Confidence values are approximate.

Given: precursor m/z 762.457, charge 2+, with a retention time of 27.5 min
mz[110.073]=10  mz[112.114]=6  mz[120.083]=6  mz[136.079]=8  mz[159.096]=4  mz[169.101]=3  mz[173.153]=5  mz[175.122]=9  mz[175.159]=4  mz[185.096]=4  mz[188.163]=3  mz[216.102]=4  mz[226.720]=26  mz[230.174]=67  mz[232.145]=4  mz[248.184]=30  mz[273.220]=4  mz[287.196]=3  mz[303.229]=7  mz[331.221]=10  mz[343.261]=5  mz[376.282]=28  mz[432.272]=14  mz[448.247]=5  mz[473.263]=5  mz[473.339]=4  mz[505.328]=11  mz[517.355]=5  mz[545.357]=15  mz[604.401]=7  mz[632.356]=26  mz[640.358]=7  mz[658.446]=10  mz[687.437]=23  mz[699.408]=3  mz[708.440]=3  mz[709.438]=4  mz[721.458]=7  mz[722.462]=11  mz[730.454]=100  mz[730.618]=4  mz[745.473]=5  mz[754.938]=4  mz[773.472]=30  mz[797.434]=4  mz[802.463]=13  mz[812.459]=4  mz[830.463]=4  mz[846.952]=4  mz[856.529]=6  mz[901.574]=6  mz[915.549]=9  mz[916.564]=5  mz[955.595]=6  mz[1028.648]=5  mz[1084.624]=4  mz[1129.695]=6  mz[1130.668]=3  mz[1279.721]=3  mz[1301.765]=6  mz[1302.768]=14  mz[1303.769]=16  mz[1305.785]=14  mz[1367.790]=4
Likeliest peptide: [TMT6plex]-TTLLDM[Oxidation]VEK[TMT6plex] (confident, 99%)
Mods: a TMT 6/10/11-plex tag on the N-terminus, oxidation on M6 and a TMT 6/10/11-plex tag on K9
Calculated mass: 1522.8682 Da
Share of listed intensity explained: 55%
Backbone bonds with an ion: 8 of 8
Precursor neutral mass: 1522.899 Da
Order not shown by the fragments: none
Annotated peaks:
376.282	y1+ +K[TMT6plex]
505.328	y2+ +E
604.401	y3+ +V
331.221	b1+ +[TMT6plex]-T
432.272	b2+ +T
545.357	b3+ +L
658.446	b4+ +L
773.472	b5+ +D
687.437	y4-CH4SO+
802.463	y5-CH4SO+
915.549	y6-CH4SO+
1028.648	y7-CH4SO+
1129.695	y8-CH4SO+
1084.624	b8-CH4SO+
303.229	a1+
517.355	a3+
745.473	a5+
730.454	parent-CH4SO++
230.174	whole tag
916.564	y6-CH4SO+ iso1

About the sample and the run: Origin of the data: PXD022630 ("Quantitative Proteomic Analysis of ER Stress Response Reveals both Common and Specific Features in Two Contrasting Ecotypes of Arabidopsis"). Taxonomy: Arabidopsis thaliana. Recorded for this sample: material: whole seedlings. Proteins were digested with trypsin. Precursors were fragmented using HCD; instrument: Q Exactive.